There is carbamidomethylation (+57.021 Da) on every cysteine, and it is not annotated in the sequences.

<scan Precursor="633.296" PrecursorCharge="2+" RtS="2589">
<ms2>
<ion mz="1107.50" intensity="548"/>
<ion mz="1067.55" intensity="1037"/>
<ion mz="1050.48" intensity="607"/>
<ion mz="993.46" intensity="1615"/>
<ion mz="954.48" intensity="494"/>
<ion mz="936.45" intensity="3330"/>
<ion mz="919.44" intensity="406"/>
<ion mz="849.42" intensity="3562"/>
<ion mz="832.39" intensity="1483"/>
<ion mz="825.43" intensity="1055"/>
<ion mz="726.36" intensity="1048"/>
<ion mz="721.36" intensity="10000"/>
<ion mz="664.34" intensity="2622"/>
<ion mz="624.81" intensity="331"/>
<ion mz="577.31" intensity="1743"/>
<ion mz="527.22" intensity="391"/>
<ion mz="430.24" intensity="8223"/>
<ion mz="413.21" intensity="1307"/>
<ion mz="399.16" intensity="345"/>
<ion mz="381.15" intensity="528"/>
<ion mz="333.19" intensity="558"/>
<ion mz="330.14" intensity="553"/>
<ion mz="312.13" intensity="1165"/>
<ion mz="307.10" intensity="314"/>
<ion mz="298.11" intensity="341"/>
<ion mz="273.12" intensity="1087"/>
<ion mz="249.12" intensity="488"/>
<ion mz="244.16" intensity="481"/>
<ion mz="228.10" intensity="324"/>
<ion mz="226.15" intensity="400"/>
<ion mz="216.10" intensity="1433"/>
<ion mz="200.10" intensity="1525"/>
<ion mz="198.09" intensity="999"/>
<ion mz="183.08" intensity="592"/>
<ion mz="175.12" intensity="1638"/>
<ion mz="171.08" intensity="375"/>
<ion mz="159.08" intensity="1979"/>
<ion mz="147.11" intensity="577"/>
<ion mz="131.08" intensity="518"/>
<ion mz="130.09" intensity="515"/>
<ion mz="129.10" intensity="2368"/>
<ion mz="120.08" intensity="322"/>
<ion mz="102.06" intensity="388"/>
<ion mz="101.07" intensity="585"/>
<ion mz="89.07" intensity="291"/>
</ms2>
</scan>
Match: TGGGGSQGSFPGTR (prob. 0.99)
Molecular formula: C51H80N18O20
Theoretical neutral mass: 1264.5796 Da
Explained intensity: 76%
Bonds covered: 11 of 13
Measured neutral mass: 1264.577 Da
Fragment annotation: 101.07 = immonium Q, 120.08 = immonium F, 131.08 = a2, 159.08 = b2, 175.12 = y1, 198.09 = b3-H2O, 216.10 = b3, 273.12 = b4, 312.13 = b5-H2O, 330.14 = b5, 333.19 = y3, 399.16 = b6-H2O, 413.21 = y4-NH3, 430.24 = y4, 527.22 = b7-H2O, 577.31 = y5, 664.34 = y6, 721.36 = y7, 832.39 = y8-NH3, 849.42 = y8, 936.45 = y9, 993.46 = y10, 1050.48 = y11

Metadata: The study covers Macaca mulatta and Rattus norvegicus. Sample details: material: dorsolateral prefrontal cortex; time: 15.5 years of age; age group: young; extract: heat-stable fraction, total lysate (unenriched). Proteolytic enzyme: trypsin. The experiment used Q Exactive as its mass spectrometer.